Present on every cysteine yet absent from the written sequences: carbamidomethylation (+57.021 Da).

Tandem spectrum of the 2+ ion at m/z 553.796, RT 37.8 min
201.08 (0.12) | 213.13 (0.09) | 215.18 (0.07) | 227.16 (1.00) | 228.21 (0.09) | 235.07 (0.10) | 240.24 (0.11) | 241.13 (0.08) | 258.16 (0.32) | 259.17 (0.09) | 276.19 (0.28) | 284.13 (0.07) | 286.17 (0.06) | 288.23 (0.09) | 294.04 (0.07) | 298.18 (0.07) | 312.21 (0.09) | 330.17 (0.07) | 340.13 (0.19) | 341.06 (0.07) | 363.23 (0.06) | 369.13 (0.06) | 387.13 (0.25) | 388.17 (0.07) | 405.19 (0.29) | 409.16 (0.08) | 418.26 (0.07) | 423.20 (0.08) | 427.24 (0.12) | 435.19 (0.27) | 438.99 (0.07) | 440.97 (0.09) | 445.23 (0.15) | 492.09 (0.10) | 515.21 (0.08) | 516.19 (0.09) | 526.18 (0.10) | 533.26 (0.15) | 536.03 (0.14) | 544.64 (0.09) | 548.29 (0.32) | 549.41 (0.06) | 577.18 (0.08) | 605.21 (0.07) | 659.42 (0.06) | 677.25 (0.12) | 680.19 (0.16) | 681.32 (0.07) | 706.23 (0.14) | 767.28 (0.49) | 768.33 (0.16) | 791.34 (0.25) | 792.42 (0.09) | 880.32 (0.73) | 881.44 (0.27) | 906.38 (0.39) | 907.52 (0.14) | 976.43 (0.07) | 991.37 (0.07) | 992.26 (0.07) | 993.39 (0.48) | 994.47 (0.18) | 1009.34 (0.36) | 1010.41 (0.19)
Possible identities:
* LSDNEIFIR	99%
Calculated mass: 1105.5768 Da
Share of listed intensity explained: 28%
Bonds covered: 7 of 8
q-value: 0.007
Protein: Uncharacterized protein YfjB (yfjB, O31557)
Marked peaks: 201.08 [b2], 288.23 [y2], 298.18 [b3-H2O], 330.17 [y5-H2O^2], 418.26 [y3-NH3], 435.19 [y3], 544.64 [precursor-H2O^2], 548.29 [y4], 549.41 [y4 M+1], 659.42 [y5-H2O], 677.25 [y5], 791.34 [y6], 792.42 [y6 M+1], 906.38 [y7], 907.52 [y7 M+1], 976.43 [y8-NH3], 993.39 [y8], 994.47 [y8 M+1]

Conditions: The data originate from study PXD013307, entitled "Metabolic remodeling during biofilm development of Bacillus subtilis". Sample: Bacillus subtilis subsp. subtilis NCIB 3610 = ATCC 6051 = DSM 10. Conditions of this sample: strain: NCIB 3610; material: pellicle biofilm cells; time: 28 h. Protease used: trypsin. Peptide fragmentation: HCD. The fragment scans are low resolution (about ±0.5 m/z).